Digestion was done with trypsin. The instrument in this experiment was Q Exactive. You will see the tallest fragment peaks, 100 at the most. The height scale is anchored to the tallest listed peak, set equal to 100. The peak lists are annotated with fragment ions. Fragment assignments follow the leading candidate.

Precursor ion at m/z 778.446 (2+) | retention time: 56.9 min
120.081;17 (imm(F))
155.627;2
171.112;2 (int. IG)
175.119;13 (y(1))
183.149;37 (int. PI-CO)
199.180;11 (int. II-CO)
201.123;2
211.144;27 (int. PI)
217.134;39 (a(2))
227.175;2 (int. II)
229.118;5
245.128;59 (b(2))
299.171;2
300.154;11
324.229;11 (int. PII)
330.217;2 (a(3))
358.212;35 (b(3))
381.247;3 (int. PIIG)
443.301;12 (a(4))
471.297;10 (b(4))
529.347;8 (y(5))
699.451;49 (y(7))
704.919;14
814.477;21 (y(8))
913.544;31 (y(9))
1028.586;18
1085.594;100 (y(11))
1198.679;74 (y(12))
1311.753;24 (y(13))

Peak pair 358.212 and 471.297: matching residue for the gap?
Measured gap 113.085 versus residue mass 113.084: a match to leucine or isoleucine (L/I).

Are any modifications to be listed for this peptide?
Modifications to report: none.

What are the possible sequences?
FPIIGDVDGLGLALR
Confidence in the match: almost certain, 99%
Competing matches: nothing close

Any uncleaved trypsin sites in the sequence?
No missed sites.

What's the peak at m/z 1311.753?
The signal at m/z 1311.753 is annotated y(13): the last 13 residues (IIGDVDGLGLALR), charge 1+.

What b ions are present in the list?
b2, b3 and b4.

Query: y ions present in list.
y1, y5, y7, y8, y9, y11, y12 and y13.